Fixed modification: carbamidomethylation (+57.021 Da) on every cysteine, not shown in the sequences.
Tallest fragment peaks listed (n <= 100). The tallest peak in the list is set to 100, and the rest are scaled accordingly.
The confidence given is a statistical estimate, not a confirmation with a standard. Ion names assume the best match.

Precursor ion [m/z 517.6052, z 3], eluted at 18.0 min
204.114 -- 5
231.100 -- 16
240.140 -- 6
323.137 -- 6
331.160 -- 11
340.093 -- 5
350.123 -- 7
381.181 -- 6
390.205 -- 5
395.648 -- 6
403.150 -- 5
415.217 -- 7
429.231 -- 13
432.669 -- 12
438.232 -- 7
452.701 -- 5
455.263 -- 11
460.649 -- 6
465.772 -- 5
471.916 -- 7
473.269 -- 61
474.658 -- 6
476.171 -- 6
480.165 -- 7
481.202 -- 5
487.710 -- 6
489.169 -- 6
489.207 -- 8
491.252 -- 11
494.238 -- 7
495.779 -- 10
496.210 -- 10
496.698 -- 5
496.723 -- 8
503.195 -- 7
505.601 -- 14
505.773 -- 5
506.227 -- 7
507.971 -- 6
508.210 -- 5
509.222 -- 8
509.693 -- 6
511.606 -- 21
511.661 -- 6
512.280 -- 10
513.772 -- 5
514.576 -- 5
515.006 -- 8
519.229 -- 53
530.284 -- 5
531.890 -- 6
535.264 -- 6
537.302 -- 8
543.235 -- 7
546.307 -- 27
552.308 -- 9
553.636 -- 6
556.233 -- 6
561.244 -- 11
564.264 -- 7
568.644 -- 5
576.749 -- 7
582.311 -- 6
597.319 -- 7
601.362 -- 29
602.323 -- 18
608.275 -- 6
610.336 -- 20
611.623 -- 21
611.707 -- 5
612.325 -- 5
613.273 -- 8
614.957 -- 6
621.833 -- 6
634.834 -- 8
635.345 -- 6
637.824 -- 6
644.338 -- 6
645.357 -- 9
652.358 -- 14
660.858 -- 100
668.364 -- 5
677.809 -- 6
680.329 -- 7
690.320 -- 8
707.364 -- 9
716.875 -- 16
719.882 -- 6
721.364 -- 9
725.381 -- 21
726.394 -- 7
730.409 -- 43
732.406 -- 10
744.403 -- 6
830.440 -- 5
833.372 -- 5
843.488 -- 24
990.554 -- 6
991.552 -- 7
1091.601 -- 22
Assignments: y4 (473.27) | y5 +K (601.36) | y6 +E (730.41) | y7 +L (843.49) | y8 +F (990.55) | y8²⁺ (495.78) | y9 +T (1091.60) | y9²⁺ (546.31) | y10²⁺ +Q (610.34) | y11²⁺ +T (660.86) | y12²⁺ +E (725.38) | b2 +TE (231.10) | b5 +TQT (561.24) | y4-H2O (455.26) | y9-H2O²⁺ (537.30) | y12-NH3²⁺ (716.88) | b5-H2O (543.24) | p-H2O³⁺ (511.61) | internal TQT (331.16) | y8 M+1 (991.55)
Call: TETQTFLEKPTQK - 99%
PTMs: none | Chemical formula: C68H111N17O24 | Monoisotopic mass: 1549.7988 Da | Matched intensity: 43% | Bond coverage: 9 of 12 | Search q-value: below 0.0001 | Measured neutral mass: 1549.794 Da

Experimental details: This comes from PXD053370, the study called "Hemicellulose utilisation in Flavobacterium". Origin (species): Flavobacterium sp. F52. Experimental condition: strain: DSM2064 (UW101); material: whole cells; medium: minimal A medium with xyloglucan. Proteins were subjected to digestion with trypsin. Instrument: Orbitrap Fusion.